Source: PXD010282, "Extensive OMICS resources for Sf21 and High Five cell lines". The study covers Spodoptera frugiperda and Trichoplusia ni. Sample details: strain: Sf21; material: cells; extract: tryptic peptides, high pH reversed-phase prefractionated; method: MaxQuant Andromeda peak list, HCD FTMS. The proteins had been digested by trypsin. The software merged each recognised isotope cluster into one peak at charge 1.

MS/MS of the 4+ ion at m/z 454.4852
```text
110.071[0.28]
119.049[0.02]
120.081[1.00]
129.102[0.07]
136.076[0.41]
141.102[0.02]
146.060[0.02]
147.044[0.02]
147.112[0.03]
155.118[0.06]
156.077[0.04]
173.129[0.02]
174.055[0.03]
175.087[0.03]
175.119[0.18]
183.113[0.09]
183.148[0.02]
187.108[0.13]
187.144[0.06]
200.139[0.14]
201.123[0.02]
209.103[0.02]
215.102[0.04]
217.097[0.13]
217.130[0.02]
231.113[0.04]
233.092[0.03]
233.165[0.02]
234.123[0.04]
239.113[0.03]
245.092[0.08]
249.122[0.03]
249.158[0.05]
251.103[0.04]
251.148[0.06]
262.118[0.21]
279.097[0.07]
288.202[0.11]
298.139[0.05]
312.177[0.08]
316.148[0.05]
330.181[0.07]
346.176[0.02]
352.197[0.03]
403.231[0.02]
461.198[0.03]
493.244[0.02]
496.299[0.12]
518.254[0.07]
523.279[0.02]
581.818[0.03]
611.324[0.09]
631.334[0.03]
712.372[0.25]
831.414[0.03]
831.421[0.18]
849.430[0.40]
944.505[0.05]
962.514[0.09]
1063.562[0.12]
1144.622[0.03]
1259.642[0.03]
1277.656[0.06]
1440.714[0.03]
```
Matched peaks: {"120.081": "imm. F", "136.076": "imm. Y", "849.430": "y7", "110.071": "imm. H", "712.372": "y6", "262.118": "b2", "831.421": "y7-H2O", "175.119": "y1", "187.108": "internal DV-CO", "1063.562": "y9", "496.299": "y4", "962.514": "y8", "183.113": "internal VT-H2O", "611.324": "y5", "312.177": "y2", "245.092": "b2-NH3", "279.097": "internal YD", "1277.656": "y11", "251.148": "internal LH", "316.148": "internal DVT", "298.139": "internal DVT-H2O", "944.505": "y8-H2O", "215.102": "internal DV", "234.123": "a2", "251.103": "internal YD-CO", "352.197": "internal TLH", "581.818": "y10^2", "239.113": "internal HT", "1440.714": "y12", "1144.622": "y10-H2O", "1259.642": "y11-H2O", "201.123": "internal VT", "173.129": "internal VT-CO", "523.279": "y9-H2O^2"}
Matches:
  FNIYDVTLHTDAIHR 0.99
Mods: none; Intensity explained: 77%; Bond coverage: 12 of 14; Measured neutral mass: 1813.912 Da; Order not shown by the fragments: F1-N2, A12-I13